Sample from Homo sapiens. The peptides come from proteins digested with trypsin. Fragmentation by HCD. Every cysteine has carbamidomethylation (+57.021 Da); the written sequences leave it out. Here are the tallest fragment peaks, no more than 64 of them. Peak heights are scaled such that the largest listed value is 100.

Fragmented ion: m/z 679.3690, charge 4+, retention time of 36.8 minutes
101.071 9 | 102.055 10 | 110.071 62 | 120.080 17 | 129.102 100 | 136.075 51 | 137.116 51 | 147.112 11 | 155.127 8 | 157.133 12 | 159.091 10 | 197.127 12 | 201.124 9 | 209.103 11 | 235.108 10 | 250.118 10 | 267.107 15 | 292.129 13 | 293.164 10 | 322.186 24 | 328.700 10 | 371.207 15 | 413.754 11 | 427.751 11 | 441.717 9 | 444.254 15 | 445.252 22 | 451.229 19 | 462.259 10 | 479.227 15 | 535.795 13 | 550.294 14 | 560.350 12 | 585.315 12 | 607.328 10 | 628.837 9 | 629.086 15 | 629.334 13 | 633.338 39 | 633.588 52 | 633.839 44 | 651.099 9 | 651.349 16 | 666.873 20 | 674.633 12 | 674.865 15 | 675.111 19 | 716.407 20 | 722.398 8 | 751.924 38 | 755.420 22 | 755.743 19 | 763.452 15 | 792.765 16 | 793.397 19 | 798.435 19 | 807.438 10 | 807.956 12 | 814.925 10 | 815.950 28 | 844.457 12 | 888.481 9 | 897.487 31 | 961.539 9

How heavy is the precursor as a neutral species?
M = (m/z − 1.00728) × 4 = 2713.447 Da.

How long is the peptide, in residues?
It contains 23 residues.

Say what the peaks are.
101.071 = Q immonium | 102.055 = E immonium | 110.071 = H immonium | 129.102 = y1-H2O+ | 136.075 = Y immonium | 147.112 = y1+ | 157.133 = a2+ | 159.091 = W immonium | 201.124 = VT internal | 209.103 = AH internal | 267.107 = HE internal | 292.129 = YQ internal | 322.186 = b3+ | 451.229 = b4+ | 550.294 = b5+ | 560.350 = y4+ | 607.328 = b6+ | 633.338 = b17+++ | 651.099 = y22++++ | 651.349 = y22++++ iso1 | 666.873 = y11++ | 674.865 = parent-H2O++++ | 675.111 = parent-NH3++++ | 716.407 = y12++ | 722.398 = y18+++ | 751.924 = y13++ | 755.420 = y19+++ | 793.397 = b7+ | 798.435 = y20+++ | 807.438 = y14-NH3++ | 815.950 = y14++ | 888.481 = y15-H2O++ | 897.487 = y15++ | 961.539 = y16++

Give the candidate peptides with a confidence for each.
LAHEVGWKYQAVTATLEEKRKEK 0.99